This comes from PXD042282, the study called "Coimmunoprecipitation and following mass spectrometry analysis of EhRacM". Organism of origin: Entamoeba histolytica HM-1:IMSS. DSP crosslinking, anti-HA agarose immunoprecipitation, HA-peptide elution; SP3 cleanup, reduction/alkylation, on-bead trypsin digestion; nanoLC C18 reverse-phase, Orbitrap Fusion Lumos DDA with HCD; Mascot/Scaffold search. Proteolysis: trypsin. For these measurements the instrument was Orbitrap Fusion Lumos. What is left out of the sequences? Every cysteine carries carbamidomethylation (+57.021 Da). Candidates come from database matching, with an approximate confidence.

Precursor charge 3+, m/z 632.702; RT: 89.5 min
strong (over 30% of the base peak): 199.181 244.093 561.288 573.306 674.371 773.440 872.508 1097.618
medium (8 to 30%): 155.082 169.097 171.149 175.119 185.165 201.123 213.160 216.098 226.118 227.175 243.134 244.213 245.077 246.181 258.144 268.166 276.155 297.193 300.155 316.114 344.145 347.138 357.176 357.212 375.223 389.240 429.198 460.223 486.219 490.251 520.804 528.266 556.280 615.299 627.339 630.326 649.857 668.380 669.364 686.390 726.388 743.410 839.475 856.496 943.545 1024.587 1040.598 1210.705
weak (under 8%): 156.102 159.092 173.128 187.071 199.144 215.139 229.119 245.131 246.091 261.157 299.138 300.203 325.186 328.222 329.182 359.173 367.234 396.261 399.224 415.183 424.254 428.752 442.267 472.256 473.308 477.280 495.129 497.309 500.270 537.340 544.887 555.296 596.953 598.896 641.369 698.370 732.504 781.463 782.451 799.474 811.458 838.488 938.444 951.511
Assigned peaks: y2 246.181, y3 375.223, y4 490.251, y5 561.288, y6 674.371, y7 773.440, y8 872.508, y9 943.545, y10 1040.598, y10 2+ 520.804, y11 1097.618, y12 1210.705, b2 227.175, b3 328.222, b4 442.267, b5 573.306, b6 686.390, b7 799.474, b8 856.496, b10 1024.587, y3-H2O 357.212, b4-H2O 424.254, b5-H2O 555.296, b5-NH3 556.280, b6-H2O 668.380, b6-NH3 669.364, b7-H2O 781.463, b7-NH3 782.451, b8-H2O 838.488, b8-NH3 839.475, a2 199.181, int GP 155.082, int PA 169.097, int VV-CO 171.149, int VL-CO 185.165, int AD 187.071, int VV 199.144, int EV-CO 201.123, int VL 213.160, int LT 215.139, int TN 216.098, int GPA 226.118, int EV 229.119, int DE 245.077, int ML 245.131, int NM 246.091, int IGP 268.166, int LAD 300.155, int ADE 316.114, int GPAV 325.186, int LTN 329.182, int DEV 344.145, int TNM 347.138, int NML 359.173, int PAVV 367.234, int VLAD 399.224, int ADEV 415.183, int LADE 429.198, int LTNM 460.223, int NMLI 472.256
Peptide call: LLTNMLIGPAVVLADEVK, 99%
PTMs: none
Monoisotopic mass: 1895.0802 Da
Cleavages seen: 15 of 17
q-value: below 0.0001